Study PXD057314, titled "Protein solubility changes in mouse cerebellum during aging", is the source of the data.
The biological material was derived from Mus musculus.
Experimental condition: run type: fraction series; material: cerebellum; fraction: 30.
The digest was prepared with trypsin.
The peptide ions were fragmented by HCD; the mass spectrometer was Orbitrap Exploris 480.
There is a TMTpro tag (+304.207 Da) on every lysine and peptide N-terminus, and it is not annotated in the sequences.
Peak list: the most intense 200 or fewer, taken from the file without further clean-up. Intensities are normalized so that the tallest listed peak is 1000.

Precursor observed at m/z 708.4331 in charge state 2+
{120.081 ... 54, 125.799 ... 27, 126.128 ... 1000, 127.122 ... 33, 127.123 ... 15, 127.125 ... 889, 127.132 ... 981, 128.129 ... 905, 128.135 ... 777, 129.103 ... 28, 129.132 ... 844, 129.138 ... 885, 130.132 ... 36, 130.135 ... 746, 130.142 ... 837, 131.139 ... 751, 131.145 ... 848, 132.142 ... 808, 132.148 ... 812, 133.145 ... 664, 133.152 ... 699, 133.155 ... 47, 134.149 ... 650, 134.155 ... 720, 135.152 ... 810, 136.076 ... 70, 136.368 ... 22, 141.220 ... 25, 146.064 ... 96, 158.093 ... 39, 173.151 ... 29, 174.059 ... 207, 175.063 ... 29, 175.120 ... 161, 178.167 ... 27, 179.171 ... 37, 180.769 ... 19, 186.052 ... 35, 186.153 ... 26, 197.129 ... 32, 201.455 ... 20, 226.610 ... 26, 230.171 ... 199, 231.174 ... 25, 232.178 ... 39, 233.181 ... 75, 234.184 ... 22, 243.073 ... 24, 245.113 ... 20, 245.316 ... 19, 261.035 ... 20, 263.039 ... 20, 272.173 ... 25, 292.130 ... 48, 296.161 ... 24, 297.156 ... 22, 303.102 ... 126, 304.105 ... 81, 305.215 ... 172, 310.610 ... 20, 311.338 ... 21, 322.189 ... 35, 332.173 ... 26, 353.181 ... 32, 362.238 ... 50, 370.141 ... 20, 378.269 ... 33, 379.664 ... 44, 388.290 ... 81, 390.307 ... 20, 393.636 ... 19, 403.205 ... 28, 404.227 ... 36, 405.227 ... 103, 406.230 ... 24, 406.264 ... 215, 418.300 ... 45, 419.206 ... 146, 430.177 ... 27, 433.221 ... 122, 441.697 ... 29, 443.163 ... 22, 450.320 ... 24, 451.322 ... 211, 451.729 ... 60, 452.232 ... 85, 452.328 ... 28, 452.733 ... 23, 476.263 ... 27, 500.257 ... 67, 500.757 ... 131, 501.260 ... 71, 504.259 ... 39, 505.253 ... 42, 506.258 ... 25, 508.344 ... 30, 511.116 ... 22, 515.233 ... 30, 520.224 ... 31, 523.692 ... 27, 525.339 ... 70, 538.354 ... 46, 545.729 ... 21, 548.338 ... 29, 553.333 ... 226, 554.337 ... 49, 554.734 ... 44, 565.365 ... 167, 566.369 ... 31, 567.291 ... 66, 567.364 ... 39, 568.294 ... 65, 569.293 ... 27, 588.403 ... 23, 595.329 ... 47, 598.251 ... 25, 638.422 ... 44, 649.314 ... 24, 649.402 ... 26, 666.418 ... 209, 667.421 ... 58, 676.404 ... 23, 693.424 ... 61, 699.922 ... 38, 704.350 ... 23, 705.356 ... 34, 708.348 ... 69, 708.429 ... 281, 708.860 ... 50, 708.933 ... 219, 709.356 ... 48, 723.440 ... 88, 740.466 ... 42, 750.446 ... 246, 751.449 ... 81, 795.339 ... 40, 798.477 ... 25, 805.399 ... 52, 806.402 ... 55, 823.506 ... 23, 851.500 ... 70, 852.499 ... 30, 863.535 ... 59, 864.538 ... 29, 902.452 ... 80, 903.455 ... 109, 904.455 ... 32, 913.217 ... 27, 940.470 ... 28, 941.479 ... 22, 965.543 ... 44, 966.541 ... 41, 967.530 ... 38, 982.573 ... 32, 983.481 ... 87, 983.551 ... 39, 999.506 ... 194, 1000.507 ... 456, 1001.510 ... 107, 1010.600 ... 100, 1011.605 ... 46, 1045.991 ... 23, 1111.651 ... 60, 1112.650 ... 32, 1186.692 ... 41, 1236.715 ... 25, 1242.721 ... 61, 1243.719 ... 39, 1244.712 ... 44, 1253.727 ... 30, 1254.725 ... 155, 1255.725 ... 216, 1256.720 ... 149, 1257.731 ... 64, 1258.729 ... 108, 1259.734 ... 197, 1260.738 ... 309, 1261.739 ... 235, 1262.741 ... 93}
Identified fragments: y1 at 451.322, y2 at 565.365, y3 at 693.424, y4 at 750.446, y5 at 863.535, y6 at 1010.600, b1 at 406.264, b2 at 553.333, b3 at 666.418, b4 at 723.440, b5 at 851.500, b6 at 965.543, y2-NH3 at 548.338, y3-NH3 at 676.404, a1 at 378.269, a2 at 525.339, a3 at 638.422, a5 at 823.506, precursor-NH3++ at 699.922, precursor++ at 708.429, immonium F at 120.081, whole tag at 305.215, tag reporter at 126.128, tag reporter at 127.122, tag reporter at 127.123, tag reporter at 127.125, tag reporter at 127.132, tag reporter at 128.129, tag reporter at 128.135, tag reporter at 129.132, tag reporter at 129.138, tag reporter at 130.132, tag reporter at 130.135, tag reporter at 130.142, tag reporter at 131.139, tag reporter at 131.145, tag reporter at 132.142, tag reporter at 132.148, tag reporter at 133.145, tag reporter at 133.152, tag reporter at 133.155, tag reporter at 134.149, tag reporter at 134.155, tag reporter at 135.152, y1 isotope at 452.328, b2 isotope at 554.337, y2 isotope at 566.369, b3 isotope at 667.421, precursor++ isotope at 708.933, y4 isotope at 751.449, b5 isotope at 852.499, y5 isotope at 864.538, b6 isotope at 966.541, y6 isotope at 1011.605
Candidate peptides:
  TFLGQNK: firm
Modifications: only the fixed ones
Theoretical neutral mass: 1414.8429 Da
Mass error: +6.1 ppm
Share of listed intensity explained: 71%
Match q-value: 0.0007
Source protein: Protein RUFY3 (Rufy3, Q9D394)
Residues: 121-127
Observed mass: 1414.852 Da